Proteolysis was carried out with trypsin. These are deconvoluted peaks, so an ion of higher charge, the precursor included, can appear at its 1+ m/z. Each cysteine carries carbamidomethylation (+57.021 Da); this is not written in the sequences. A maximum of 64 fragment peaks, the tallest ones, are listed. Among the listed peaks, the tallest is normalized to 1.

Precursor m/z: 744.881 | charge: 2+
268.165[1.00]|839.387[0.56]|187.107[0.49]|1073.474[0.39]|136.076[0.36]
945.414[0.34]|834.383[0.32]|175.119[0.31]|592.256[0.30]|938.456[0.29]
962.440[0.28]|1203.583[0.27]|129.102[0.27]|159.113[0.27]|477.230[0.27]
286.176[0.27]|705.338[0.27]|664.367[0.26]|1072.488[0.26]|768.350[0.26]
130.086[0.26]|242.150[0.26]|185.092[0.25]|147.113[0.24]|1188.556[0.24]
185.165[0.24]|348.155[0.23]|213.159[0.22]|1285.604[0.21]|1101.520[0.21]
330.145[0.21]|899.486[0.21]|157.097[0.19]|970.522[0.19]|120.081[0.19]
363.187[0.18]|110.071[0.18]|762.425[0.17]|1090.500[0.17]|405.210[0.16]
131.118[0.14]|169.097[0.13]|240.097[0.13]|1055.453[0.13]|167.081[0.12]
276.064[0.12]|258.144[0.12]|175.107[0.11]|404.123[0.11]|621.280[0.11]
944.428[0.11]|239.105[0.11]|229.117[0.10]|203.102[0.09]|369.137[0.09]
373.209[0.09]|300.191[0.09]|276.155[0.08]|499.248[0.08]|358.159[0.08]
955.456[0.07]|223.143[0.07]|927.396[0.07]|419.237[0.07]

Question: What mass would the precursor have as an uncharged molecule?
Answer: In daltons, 1487.747, from (m/z − 1.00728) × 2.

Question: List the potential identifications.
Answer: VSVLQQELDNSEK [99%]

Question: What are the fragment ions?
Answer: 129.102 = y1-H2O, 130.086 = y1-NH3, 147.113 = y1, 159.113 = a2, 169.097 = b2-H2O, 185.165 = internal-VL-CO, 187.107 = b2, 213.159 = internal-VL, 229.117 = internal-LD, 242.150 = internal-LQ, 258.144 = y2-H2O, 268.165 = b3-H2O, 276.155 = y2, 286.176 = b3, 300.191 = internal-SVL, 358.159 = internal-ELD, 363.187 = y3, 477.230 = y4, 499.248 = internal-LQQE, 592.256 = y5, 705.338 = y6, 834.383 = y7, 944.428 = y8-H2O, 945.414 = y8-NH3, 962.440 = y8, 1072.488 = y9-H2O, 1073.474 = y9-NH3, 1090.500 = y9, 1203.583 = y10

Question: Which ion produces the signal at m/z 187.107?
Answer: The ion b2 accounts for m/z 187.107: the first 2 residues (VS), charge 1+.

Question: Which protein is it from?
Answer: Rab GTPase-binding effector protein 1 isoform X1 (LOC118269293, A0A9R0EK06, Spodoptera frugiperda), residues 471 to 483 (other genes whose proteins hold it: 2).

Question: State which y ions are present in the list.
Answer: y1, y2, y3, y4, y5, y6, y7, y8, y9 and y10.